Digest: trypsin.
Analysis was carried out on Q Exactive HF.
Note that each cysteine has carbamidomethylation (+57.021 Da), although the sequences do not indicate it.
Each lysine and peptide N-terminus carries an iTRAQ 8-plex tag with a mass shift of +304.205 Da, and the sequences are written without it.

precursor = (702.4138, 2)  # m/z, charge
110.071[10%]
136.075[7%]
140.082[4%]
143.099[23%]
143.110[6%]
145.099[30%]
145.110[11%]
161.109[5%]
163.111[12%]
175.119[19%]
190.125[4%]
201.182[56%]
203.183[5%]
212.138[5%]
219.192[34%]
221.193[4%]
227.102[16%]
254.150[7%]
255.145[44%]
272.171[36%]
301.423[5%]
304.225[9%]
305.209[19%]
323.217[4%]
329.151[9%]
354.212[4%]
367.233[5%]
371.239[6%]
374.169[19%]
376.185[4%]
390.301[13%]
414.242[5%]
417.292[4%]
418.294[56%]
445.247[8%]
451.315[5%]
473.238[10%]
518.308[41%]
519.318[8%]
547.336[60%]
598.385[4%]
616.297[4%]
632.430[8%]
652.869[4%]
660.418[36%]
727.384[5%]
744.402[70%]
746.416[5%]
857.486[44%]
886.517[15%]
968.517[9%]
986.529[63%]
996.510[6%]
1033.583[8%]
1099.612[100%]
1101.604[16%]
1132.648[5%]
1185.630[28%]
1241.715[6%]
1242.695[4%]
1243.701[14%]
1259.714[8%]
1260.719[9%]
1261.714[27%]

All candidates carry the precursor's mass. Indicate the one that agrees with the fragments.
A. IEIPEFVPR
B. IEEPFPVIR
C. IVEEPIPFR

A, which is IEIPEFVPR. The counts of b and y ions that match are 13 for A, 5 for B and 3 for C.

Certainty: 0.99
Identified fragments: 175.119 (y1) | 227.102 (int PE) | 255.145 (y2-NH3) | 272.171 (y2) | 305.209 (tag ion) | 354.212 (y3-NH3) | 371.239 (y3) | 374.169 (int PEF) | 376.185 (int EFV) | 390.301 (a1) | 418.294 (b1) | 473.238 (int PEFV) | 518.308 (y4) | 547.336 (b2) | 632.430 (a3) | 660.418 (b3) | 727.384 (y6-NH3) | 744.402 (y6) | 857.486 (y7) | 886.517 (b5) | 968.517 (y8-H2O) | 986.529 (y8) | 1033.583 (b6) | 1132.648 (b7)